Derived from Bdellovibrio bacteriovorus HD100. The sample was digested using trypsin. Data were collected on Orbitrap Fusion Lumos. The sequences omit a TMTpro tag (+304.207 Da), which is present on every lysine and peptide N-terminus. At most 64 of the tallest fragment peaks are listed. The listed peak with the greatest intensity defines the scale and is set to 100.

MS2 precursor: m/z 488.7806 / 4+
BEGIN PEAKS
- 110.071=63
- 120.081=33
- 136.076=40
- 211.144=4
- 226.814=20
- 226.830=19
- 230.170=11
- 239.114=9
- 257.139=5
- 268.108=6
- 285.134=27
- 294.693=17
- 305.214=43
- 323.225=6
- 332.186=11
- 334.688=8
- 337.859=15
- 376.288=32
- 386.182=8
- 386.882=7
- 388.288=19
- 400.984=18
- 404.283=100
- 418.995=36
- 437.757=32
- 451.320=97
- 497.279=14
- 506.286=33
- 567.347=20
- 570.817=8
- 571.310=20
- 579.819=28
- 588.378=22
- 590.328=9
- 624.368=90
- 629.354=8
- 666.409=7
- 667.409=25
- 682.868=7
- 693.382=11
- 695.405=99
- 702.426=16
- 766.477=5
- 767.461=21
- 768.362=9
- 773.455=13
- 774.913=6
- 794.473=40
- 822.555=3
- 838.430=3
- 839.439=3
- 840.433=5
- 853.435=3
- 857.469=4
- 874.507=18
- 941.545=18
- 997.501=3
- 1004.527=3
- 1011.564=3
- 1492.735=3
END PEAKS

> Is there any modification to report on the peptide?
No, none.

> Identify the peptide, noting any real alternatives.
VYGAVFHTANHK [near certain, 99%]

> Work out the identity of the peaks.
- 451.320: y1 +K
- 588.378: y2 +H
- 294.693: y2²⁺
- 702.426: y3 +N
- 773.455: y4 +A
- 874.507: y5 +T
- 437.757: y5²⁺
- 1011.564: y6 +H
- 506.286: y6²⁺
- 337.859: y6³⁺
- 579.819: y7²⁺ +F
- 386.882: y7³⁺
- 629.354: y8²⁺ +V
- 693.382: y10²⁺ +GA
- 774.913: y11²⁺ +Y
- 404.283: b1 +V
- 567.347: b2 +Y
- 624.368: b3 +G
- 695.405: b4 +A
- 794.473: b5 +V
- 941.545: b6 +F
- 590.328: b8²⁺ +HT
- 682.868: b10²⁺ +AN
- 497.279: y6-H2O²⁺
- 570.817: y7-H2O²⁺
- 571.310: y7-NH3²⁺
- 376.288: a1
- 667.409: a4
- 766.477: a5
- 239.114: internal HT
- 257.139: internal FH-CO
- 285.134: internal FH
- 386.182: internal FHT
- 110.071: immonium H
- 120.081: immonium F
- 136.076: immonium Y
- 305.214: tag ion

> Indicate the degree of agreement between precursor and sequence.
Computed m/z 488.7804, giving +0.4 ppm error.

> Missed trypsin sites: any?
No.

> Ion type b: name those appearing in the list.
b1, b2, b3, b4, b5, b6, b8 and b10.